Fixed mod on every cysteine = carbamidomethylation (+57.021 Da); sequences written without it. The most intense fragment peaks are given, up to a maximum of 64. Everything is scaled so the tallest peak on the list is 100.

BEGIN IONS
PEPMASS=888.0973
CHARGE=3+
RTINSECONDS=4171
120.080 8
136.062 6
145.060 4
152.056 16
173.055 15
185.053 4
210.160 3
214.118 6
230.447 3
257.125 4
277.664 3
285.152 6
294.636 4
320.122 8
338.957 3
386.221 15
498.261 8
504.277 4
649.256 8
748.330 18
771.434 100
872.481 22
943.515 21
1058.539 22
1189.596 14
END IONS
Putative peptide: [Carbamyl]-EFSNQVVGQVNVEMDATPGIDLTR (0.40)
Observed mass: 2661.270 Da
Fragment ions: 120.080 immonium F, 145.060 a1, 173.055 b1, 214.118 internal-VN, 320.122 b2, 386.221 y7++, 504.277 y4, 649.256 b5, 748.330 b6, 771.434 y7, 872.481 y8, 943.515 y9, 1058.539 y10, 1189.596 y11

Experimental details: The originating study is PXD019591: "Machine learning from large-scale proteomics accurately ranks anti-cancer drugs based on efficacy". The sample is from Homo sapiens. Experimental condition: material: cancer cell line. The proteins were cleaved with trypsin. MS instrument: Q Exactive Plus.